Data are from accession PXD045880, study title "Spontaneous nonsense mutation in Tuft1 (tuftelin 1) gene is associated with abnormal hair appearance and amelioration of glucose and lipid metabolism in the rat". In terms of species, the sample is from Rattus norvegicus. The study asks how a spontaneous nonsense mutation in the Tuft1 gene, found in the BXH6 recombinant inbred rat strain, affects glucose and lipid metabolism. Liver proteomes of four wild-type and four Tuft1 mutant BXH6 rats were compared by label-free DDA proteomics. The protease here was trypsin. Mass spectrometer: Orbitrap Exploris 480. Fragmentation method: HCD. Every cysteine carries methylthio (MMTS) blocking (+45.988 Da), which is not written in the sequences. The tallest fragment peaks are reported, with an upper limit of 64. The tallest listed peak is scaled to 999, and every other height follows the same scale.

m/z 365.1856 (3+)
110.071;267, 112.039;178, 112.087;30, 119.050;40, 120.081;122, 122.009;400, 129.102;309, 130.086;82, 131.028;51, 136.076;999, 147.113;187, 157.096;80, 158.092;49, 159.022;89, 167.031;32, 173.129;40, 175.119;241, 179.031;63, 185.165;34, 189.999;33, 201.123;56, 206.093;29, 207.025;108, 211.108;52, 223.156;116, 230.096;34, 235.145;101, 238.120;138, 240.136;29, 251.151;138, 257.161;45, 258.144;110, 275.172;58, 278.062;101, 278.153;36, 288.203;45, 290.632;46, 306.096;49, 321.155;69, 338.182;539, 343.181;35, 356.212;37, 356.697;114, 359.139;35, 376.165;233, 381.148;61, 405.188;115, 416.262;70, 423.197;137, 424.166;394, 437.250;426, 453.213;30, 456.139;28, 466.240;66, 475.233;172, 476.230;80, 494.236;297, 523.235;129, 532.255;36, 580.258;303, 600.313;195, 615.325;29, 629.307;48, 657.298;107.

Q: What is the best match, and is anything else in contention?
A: HIDGAYVYR
Certainty: firm

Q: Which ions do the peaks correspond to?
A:
110.071 imm. H
112.087 imm. R-NH3
136.076 imm. Y
158.092 y1-NH3
175.119 y1
223.156 a2
251.151 b2
321.155 y2-NH3
338.182 y2
405.188 b4-H2O
423.197 b4
437.250 y3
466.240 a5
476.230 b5-H2O
494.236 b5
600.313 y4
629.307 a6
657.298 b6

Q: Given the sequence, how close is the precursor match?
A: Using the theoretical m/z of 365.1857, one obtains an error of -0.2 ppm.

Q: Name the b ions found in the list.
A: b2, b4, b5 and b6.

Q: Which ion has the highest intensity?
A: What appears at m/z 136.076 is imm. Y, namely the immonium ion of tyrosine.